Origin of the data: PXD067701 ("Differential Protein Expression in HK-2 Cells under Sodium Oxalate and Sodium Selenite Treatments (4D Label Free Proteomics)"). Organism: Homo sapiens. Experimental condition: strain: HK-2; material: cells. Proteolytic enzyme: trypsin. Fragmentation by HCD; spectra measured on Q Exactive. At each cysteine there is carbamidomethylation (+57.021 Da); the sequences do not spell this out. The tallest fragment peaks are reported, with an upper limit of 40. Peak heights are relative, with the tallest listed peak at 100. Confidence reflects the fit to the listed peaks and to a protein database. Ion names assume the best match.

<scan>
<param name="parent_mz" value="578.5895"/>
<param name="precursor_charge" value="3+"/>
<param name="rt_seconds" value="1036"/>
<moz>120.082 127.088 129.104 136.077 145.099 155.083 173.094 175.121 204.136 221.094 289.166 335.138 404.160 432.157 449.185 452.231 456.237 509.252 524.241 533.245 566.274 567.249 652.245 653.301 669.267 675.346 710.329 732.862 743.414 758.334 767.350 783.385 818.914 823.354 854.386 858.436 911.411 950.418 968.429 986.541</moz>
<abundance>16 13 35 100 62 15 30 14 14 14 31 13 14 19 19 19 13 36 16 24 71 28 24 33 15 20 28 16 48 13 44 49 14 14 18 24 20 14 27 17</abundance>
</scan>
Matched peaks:
| m/z | ion |
|---|---|
| 127.088 | internal GP-28 |
| 136.077 | Y immonium |
| 155.083 | internal GP |
| 175.121 | y1 |
| 221.094 | b2 |
| 289.166 | y3 |
| 335.138 | b4 |
| 432.157 | b5-17 |
| 449.185 | b5 |
| 452.231 | y4 |
| 509.252 | y5 |
| 524.241 | y13-18(2+) |
| 533.245 | y13(2+) |
| 566.274 | y6 |
| 652.245 | b7-17 |
| 653.301 | y7 |
| 669.267 | b7 |
| 710.329 | y8 |
| 767.350 | y9 |
| 854.386 | y10 |
| 911.411 | y11 |
| 950.418 | y12-18 |
| 968.429 | y12 |
Ranked matches:
  YGGGNYGPGGSGGSGGYGGR (high, 99%)
Modified residues: none
Calculated monoisotopic mass: 1732.7190 Da
Precursor error: +16.0 ppm
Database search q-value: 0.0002
Source protein: Heterogeneous nuclear ribonucleoproteins A2/B1 (HNRNPA2B1, P22626)
Position in protein: 331-350
Taxon: Homo sapiens
Order not fixed by the main ion series: Y1-G2, Y6-G7